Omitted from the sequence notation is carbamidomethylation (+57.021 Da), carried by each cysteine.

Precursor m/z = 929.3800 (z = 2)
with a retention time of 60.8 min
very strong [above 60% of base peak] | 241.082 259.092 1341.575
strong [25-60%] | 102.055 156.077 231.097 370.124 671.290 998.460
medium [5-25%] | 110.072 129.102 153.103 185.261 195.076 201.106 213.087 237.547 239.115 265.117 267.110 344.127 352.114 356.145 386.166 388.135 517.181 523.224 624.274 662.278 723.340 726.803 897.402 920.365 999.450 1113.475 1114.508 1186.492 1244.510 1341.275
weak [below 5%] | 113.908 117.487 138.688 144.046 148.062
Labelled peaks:
102.055	a_1
110.072	Imm-H
156.077	y_1
231.097	a_2
239.115	internal-TH
241.082	b_2-18
259.092	b_2
267.110	y_2-18
344.127	internal-PMD
356.145	internal-EEP
370.124	b_3-18
386.166	y_3
388.135	b_3
517.181	b_4
523.224	y_4
624.274	y_5
662.278	y_12-18(2+)
671.290	y_12(2+)
723.340	y_6
726.803	y_13-18(2+)
897.402	y_8
920.365	prec-18(2+)
998.460	y_9
1113.475	y_10
1244.510	y_11
1341.575	y_12
Candidate peptides:
- EEEEPMDTSSVTHTEH	99%
Chemical formula: C74H112N20O34S
Precursor neutral mass: 1856.745 Da

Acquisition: The origin of the sample is Homo sapiens. The sample: material: formalin-fixed paraffin-embedded tumor tissue; clinical group: diffuse large B-cell lymphoma; mixed: patient tumor and super-SILAC cell line standard; extract: tryptic peptides, strong anion exchange fractionation. Fragmented using HCD.